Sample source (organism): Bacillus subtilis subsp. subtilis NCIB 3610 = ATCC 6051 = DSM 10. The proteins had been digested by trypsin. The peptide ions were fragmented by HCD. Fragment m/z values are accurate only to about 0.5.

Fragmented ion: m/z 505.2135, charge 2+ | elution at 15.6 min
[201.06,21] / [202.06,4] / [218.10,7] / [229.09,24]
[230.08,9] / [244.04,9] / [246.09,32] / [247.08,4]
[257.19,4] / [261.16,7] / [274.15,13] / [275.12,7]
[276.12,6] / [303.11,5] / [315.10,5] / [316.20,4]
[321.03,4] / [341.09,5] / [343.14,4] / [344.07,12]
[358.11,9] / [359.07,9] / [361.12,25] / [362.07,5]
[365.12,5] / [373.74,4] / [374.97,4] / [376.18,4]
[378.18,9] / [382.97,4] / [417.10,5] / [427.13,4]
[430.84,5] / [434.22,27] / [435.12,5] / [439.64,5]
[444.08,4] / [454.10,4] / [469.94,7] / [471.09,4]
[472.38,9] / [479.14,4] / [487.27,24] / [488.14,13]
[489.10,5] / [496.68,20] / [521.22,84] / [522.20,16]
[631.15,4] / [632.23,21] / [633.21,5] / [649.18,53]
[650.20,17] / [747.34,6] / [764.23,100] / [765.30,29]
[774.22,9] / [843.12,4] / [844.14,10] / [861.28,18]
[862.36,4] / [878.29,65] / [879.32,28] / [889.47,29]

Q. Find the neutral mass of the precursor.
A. 1008.412 Da [(m/z − 1.00728) × 2].

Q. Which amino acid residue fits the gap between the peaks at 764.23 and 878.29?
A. gap=114.06; residue=asparagine (N); residue mass=114.04

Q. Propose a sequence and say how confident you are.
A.
1. MNDQSC(cam)VR [99%]

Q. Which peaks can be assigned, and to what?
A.
m/z 764.23: y6
m/z 521.22: y4
m/z 878.29: y7
m/z 649.18: y5
m/z 246.09: b2
m/z 765.30: y6 isotope
m/z 879.32: y7 isotope
m/z 434.22: y3
m/z 361.12: b3
m/z 229.09: b2-17
m/z 632.23: y5-17
m/z 861.28: y7-17
m/z 650.20: y5 isotope
m/z 522.20: y4 isotope
m/z 274.15: y2
m/z 344.07: b3-17
m/z 261.16: y4(2+)
m/z 218.10: a2
m/z 747.34: y6-17
m/z 417.10: y3-17
m/z 362.07: b3 isotope
m/z 435.12: y3 isotope
m/z 633.21: y5-17 isotope
m/z 439.64: y7(2+)
m/z 343.14: b3-18
m/z 257.19: y2-17
m/z 862.36: y7-17 isotope

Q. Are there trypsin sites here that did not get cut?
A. None were missed.